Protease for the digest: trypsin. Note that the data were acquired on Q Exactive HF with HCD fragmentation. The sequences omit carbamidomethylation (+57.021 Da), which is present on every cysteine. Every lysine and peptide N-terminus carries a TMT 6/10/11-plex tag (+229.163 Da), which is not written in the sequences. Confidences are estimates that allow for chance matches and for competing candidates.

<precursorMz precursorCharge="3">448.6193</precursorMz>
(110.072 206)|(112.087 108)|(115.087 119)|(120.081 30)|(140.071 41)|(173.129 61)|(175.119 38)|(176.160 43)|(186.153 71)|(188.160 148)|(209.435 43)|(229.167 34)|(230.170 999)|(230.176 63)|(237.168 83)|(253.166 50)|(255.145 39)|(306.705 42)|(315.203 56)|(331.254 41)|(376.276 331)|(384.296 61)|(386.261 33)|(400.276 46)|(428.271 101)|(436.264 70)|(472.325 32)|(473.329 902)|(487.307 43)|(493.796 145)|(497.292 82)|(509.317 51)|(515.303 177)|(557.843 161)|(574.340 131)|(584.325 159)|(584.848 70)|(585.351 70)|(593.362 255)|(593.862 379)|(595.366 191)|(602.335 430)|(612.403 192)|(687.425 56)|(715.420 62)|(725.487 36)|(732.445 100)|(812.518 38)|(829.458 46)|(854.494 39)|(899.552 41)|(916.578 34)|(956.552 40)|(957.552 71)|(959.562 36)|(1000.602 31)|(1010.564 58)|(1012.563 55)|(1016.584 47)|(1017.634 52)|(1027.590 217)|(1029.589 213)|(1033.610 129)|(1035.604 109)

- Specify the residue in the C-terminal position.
  Lysine, K.

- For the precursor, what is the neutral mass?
  The m/z less the proton mass (1.00728), all multiplied by 3, is 1342.836 Da.

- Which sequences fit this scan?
  PTSSIRPK
Probability correct: 99%
Lower-ranked matches: none

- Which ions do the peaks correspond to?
  112.087 = imm(R-NH3), 230.170 = tag ion, 237.168 = y2++, 306.705 = y3-NH3++, 376.276 = y1+, 400.276 = a2+, 428.271 = b2+, 436.264 = b6++, 473.329 = y2+, 487.307 = a3+, 497.292 = b3-H2O+, 509.317 = y7++, 515.303 = b3+, 574.340 = a4+, 584.325 = b4-H2O+, 602.335 = b4+, 612.403 = y3-NH3+, 687.425 = a5+, 715.420 = b5+, 725.487 = y4-NH3+, 812.518 = y5-NH3+, 854.494 = b6-NH3+, 899.552 = y6-NH3+, 916.578 = y6+, 1000.602 = y7-NH3+, 1017.634 = y7+

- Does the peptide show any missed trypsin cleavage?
  No, none.

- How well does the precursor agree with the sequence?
  m/z (calc) = 448.6186; error = +1.7 ppm.

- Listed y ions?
  y1, y2, y6 and y7.

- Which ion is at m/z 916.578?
  That peak, m/z 916.578, is y6+: the last 6 residues (SSIRPK), charge 1+.